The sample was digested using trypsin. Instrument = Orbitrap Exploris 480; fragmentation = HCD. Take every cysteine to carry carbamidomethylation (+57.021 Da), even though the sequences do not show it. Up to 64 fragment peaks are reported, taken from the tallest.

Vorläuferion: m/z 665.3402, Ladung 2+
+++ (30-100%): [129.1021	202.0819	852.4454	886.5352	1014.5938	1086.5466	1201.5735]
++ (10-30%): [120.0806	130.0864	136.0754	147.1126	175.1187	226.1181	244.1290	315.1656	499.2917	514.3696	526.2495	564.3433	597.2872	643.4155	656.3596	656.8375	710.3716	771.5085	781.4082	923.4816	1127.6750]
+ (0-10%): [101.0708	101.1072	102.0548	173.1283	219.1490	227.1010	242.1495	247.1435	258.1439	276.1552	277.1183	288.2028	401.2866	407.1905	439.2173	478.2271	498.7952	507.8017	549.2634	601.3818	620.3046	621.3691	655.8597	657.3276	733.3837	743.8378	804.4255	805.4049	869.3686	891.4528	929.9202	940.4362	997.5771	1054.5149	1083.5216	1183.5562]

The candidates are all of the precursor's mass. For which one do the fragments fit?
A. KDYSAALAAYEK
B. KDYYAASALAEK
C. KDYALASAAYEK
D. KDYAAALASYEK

The answer is D, KDYAAALASYEK. Matches among the b and y ions: 11 for A, 9 for B, 13 for C and 21 for D.

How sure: firm, 99%
Fragment annotation: y1 = 147.11 | y2 = 276.16 | y3 = 439.22 | y4 = 526.25 | y5 = 597.29 | y6 = 710.37 | y7 = 781.41 | y8 = 852.45 | y9 = 923.48 | y10 = 1086.55 | y11 = 1201.57 | b2 = 244.13 | b3 = 407.19 | b4 = 478.23 | b5 = 549.26 | b6 = 620.30 | b7 = 733.38 | b8 = 804.43 | b9 = 891.45 | b10 = 1054.51 | b11 = 1183.56 | y1-18 = 129.10 | y1-17 = 130.09 | y2-18 = 258.14 | b2-18 = 226.12 | b2-17 = 227.10 | a1 = 101.11 | imm. E = 102.05 | imm. Y = 136.08
Probably mixed in: SNIQDKELILR/2 at m/z 664.88, with y1 = 175.12 | b2 = 202.08 | y2 = 288.20 | b3 = 315.17 | y3 = 401.29 | y4 = 514.37 | y5 = 643.42 | y6 = 771.51 | y7 = 886.54 | y8 = 1014.59 | y9 = 1127.68